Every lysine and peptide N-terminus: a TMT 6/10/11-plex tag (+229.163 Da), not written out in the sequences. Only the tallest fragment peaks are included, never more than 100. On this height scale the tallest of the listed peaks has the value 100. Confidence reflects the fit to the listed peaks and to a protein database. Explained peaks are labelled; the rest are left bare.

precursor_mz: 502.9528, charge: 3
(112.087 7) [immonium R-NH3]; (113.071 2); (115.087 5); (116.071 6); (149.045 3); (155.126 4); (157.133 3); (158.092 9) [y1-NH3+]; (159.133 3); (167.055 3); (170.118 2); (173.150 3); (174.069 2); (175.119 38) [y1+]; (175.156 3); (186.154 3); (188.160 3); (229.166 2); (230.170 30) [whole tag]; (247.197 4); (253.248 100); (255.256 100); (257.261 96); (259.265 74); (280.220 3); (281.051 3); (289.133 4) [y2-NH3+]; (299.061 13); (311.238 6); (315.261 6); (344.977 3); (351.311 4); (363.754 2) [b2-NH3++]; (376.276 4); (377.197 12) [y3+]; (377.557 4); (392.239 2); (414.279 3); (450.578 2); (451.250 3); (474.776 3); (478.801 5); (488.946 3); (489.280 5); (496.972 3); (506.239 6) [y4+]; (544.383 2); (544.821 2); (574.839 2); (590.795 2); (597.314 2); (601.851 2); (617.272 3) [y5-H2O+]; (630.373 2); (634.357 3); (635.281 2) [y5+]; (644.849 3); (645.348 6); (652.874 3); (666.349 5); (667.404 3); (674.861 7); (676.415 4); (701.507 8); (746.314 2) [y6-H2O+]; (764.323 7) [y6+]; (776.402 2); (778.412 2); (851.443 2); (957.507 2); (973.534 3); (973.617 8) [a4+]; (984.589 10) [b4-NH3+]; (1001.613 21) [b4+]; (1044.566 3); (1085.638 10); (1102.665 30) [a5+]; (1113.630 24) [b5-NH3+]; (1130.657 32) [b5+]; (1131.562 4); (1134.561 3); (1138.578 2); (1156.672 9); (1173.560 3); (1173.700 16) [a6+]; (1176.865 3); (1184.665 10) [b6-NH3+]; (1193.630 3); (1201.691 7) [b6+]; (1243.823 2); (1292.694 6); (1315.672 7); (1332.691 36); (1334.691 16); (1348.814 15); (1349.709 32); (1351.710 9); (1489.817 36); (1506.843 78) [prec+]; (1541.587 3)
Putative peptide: KREEEAMR - high, 99%
Molecular formula: C57[13C]8H113N17[15N]2O19S | Monoisotopic mass: 1505.8390 Da | Precursor mass error: -1.6 ppm | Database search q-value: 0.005 | Species: Pisum sativum | Measured neutral mass: 1505.837 Da | Residues whose order the peaks leave open: K1-R2

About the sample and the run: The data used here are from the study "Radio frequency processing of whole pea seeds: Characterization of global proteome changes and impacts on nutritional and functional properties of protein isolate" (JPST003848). Organism(s): Lathyrus oleraceus subsp. oleraceus. Sample details: material: seed protein isolate. Proteins were cut into peptides with trypsin. Measured on Q Exactive.